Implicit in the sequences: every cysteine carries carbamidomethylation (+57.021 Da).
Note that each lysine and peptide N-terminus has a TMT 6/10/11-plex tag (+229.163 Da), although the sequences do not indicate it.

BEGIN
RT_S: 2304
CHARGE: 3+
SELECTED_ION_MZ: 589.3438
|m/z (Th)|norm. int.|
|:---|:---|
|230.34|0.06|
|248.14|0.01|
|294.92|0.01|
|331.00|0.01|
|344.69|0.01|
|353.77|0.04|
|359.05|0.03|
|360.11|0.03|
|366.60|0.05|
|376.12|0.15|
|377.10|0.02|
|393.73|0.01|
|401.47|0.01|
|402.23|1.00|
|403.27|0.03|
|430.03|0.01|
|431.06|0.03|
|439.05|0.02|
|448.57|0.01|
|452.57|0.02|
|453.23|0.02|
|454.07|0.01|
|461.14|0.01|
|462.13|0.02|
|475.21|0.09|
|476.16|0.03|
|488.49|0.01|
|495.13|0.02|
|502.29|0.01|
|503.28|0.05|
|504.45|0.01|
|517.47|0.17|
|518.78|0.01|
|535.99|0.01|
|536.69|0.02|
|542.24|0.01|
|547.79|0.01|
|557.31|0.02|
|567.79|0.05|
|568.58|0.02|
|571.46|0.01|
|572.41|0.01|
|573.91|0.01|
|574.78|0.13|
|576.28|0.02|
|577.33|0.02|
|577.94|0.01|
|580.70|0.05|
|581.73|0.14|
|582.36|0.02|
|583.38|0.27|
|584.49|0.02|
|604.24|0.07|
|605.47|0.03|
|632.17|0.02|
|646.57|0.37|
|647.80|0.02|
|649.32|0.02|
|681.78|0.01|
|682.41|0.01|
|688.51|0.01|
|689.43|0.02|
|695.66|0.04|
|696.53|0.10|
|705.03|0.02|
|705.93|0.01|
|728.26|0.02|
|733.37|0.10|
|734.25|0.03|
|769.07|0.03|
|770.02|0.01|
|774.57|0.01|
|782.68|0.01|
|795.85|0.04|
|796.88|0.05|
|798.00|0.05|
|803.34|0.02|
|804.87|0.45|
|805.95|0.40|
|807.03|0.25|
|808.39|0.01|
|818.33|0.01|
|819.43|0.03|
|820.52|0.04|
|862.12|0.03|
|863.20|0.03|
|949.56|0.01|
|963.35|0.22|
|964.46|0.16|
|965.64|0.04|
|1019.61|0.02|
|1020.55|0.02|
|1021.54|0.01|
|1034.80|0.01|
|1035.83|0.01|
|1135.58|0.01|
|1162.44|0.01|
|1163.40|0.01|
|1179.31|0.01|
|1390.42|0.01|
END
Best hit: KTDTEEEVK 99%
Mods: only the fixed ones
Molecular formula: C68[13C]12H135N14[15N]3O26
Theoretical neutral mass: 1765.0078 Da
Mass error: +1.0 ppm
Explained intensity: 50%
Protein's organism: Mus musculus
Assignments: 376.12 y1+ +K; 475.21 y2+ +V; 604.24 y3+ +E; 733.37 y4+ +E; 963.35 y6+ +TE; 803.34 b3+ +KTD; 402.23 b3++; 452.57 b4++ +T; 517.47 b5++ +E; 581.73 b6++ +E; 646.57 b7++ +E; 695.66 b8++ +V; 583.38 precursor-H2O+++; 377.10 y1+ isotope; 476.16 y2+ isotope; 734.25 y4+ isotope; 964.46 y6+ isotope

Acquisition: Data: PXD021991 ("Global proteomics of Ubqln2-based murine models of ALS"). Species listed for the study: Homo sapiens and Mus musculus. The proteins had been digested by trypsin. Fragment ions were generated by CID. Low-resolution MS/MS; allow 0.5 m/z on fragment masses.